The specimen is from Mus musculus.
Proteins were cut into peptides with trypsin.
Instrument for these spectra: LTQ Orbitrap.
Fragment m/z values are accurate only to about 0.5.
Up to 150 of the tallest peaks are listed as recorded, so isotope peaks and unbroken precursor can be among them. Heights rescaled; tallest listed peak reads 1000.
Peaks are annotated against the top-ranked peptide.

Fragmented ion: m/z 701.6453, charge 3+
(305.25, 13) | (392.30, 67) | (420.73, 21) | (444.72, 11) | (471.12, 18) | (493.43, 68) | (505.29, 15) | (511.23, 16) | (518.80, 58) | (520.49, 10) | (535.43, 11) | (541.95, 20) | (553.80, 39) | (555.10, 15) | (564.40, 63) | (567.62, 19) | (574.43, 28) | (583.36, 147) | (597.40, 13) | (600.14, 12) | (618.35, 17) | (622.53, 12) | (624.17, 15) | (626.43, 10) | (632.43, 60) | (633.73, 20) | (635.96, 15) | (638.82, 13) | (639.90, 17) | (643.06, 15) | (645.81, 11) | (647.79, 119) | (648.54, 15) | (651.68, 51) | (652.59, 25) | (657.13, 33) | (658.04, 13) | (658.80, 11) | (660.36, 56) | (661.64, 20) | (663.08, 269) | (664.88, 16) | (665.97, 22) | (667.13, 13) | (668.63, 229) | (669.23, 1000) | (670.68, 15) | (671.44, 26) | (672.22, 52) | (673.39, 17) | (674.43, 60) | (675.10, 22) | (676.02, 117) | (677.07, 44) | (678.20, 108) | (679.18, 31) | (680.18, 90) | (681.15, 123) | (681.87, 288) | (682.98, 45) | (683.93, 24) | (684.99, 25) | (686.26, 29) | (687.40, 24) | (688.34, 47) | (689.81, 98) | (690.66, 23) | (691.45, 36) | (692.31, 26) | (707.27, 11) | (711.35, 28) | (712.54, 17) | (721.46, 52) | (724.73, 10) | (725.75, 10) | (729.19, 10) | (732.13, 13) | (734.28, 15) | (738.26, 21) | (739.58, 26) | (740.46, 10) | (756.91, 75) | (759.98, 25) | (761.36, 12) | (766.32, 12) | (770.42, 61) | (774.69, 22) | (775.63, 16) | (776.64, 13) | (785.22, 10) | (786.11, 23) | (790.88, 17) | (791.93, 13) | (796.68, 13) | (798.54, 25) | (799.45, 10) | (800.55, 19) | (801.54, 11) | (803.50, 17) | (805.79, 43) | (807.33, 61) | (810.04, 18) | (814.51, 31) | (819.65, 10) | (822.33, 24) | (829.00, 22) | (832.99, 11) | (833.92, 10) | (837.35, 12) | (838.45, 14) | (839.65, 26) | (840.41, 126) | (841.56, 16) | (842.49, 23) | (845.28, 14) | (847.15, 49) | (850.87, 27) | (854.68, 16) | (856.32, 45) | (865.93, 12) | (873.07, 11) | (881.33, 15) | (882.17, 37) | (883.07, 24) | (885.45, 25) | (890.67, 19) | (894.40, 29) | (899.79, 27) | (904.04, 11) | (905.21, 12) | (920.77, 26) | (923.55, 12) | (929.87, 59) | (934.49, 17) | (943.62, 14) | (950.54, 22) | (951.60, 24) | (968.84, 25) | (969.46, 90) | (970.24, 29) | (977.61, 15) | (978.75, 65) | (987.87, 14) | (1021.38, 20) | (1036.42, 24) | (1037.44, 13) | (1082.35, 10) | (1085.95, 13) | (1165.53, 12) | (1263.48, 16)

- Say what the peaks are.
  392.30 is y4+; 493.43 is y5+ +T; 564.40 is y6+ +A; 711.35 is y7+ +M[Oxidation]; 840.41 is y8+ +E; 969.46 is y9+ +E; 678.20 is y18+++; 739.58 is b7+; 632.43 is b11++; 770.42 is b13++ +EM[Oxidation]; 518.80 is b10-H3PO4++; 583.36 is b11-H3PO4++; 647.79 is b12-H3PO4++; 756.91 is b14-H3PO4++; 850.87 is b16-H3PO4++; 894.40 is b17-H3PO4++; 669.23 is prec-H3PO4+++; 712.54 is y7+ M+1; 740.46 is b7+ M+1; 841.56 is y8+ M+1

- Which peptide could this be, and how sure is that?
  1. APKEELAS[Phospho]DLEEM[Oxidation]ATSSAK (confidence 99%)

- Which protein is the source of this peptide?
  Nucleolar protein 56 (Nop56, Q9D6Z1), residues 506 to 524.

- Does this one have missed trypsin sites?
  Uncut after K3; total 1.

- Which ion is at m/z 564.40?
  At m/z 564.40: y6+, corresponding to the last 6 residues (ATSSAK), charge 1+.

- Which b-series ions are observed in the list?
  b7, b11 and b13.